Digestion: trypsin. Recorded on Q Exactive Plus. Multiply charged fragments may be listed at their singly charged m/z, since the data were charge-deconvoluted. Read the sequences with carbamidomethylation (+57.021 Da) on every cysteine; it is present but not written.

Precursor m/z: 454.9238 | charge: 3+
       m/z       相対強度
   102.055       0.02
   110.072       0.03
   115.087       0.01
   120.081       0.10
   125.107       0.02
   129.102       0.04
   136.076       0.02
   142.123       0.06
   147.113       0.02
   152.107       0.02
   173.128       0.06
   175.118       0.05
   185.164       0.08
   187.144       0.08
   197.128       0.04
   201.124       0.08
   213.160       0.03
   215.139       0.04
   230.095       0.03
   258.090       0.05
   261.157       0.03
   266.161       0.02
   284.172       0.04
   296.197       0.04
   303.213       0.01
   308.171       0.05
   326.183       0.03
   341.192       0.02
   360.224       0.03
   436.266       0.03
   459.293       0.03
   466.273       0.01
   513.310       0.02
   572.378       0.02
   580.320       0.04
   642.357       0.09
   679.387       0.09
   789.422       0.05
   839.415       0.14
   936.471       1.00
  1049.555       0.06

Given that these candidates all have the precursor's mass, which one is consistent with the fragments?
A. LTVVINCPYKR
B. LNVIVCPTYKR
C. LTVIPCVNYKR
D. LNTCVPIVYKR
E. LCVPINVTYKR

Pick C, LTVIPCVNYKR.

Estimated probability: 0.99
Marked peaks:
mz,ion
175.118,y1
303.213,y2
466.273,y3
580.320,y4
679.387,y5
839.415,y6
936.471,y7
1049.555,y8
215.139,b2
197.128,b2-H2O
296.197,b3-H2O
187.144,a2
173.128,internal TV-CO
185.164,internal VI-CO
201.124,internal TV
213.160,internal VI
230.095,internal PC-CO
258.090,internal PC
136.076,imm. Y